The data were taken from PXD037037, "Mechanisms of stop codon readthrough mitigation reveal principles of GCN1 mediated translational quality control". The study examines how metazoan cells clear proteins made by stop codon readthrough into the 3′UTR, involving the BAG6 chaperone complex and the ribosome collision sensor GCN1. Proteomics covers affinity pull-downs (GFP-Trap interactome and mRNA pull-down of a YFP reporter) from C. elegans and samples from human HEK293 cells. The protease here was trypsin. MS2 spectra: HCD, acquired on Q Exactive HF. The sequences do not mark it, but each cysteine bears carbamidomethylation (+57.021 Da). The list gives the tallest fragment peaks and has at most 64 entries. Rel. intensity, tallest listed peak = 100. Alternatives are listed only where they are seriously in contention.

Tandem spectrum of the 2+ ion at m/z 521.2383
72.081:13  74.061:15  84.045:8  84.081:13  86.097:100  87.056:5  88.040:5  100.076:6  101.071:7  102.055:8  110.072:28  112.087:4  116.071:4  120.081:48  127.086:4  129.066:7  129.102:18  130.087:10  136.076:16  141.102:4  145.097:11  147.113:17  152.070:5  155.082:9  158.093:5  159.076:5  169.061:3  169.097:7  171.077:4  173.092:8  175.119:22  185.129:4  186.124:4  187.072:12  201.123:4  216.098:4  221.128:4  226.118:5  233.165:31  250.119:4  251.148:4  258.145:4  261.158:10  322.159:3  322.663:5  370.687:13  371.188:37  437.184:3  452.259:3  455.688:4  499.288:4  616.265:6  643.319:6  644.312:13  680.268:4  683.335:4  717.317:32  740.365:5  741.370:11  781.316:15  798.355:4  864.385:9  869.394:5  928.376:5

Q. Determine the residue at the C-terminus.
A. Arginine (R)

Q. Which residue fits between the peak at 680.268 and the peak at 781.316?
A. For a gap of 101.048, the match is threonine (T), with residue mass 101.048.

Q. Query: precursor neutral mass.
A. Applying (m/z − 1.00728) × 2 yields 1040.462 Da.

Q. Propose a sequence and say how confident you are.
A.
* IFTNEM[Oxidation]DR (0.99)

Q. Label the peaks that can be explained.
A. 175.119 = y1 | 437.184 = y3 | 680.268 = y5 | 781.316 = y6 | 928.376 = y7 | 261.158 = b2 | 158.093 = y1-NH3 | 616.265 = y5-CH4SO | 717.317 = y6-CH4SO | 864.385 = y7-CH4SO | 455.688 = y7-H2O^2 | 233.165 = a2 | 74.061 = imm. T | 84.045 = imm. E-H2O | 86.097 = imm. L/I | 87.056 = imm. N | 88.040 = imm. D | 102.055 = imm. E | 112.087 = imm. R-NH3 | 120.081 = imm. F

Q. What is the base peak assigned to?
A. The signal at m/z 86.097 is annotated imm. L/I: the immonium ion of leucine or isoleucine.

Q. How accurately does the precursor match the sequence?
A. The theoretical m/z is 521.2371, which gives an error of +2.3 ppm.